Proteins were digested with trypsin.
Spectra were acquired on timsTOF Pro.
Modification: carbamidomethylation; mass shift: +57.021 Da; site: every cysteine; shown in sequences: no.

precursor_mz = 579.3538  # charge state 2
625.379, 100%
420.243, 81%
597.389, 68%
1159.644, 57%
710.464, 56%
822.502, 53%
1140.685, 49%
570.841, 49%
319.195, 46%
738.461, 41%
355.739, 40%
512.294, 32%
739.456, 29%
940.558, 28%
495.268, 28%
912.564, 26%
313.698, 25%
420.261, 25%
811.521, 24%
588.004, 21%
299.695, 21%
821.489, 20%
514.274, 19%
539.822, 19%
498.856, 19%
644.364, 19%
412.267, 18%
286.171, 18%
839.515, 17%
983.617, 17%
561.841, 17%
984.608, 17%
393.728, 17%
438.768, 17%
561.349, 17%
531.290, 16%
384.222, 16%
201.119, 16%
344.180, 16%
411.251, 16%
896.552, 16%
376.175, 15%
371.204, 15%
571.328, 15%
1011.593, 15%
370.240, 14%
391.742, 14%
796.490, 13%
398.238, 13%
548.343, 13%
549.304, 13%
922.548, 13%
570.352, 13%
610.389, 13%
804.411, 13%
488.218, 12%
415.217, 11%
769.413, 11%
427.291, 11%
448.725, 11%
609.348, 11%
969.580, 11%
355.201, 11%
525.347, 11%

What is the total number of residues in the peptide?
Number of residues: 11.

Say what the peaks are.
319.195	y(3)
420.243	y(4)
512.294	b(5)
625.379	b(6)
738.461	b(7)
839.515	b(8)
420.261	b(8)²⁺
940.558	b(9)
1011.593	b(10)
201.119	y(2)-NH3
495.268	b(5)-NH3
821.489	b(8)-H2O
411.251	b(8)-H2O²⁺
922.548	b(9)-H2O
710.464	a(7)
912.564	a(9)
570.352	p-H2O²⁺
570.841	p-NH3²⁺

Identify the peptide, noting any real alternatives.
1. RQGLGLITTAK [99%]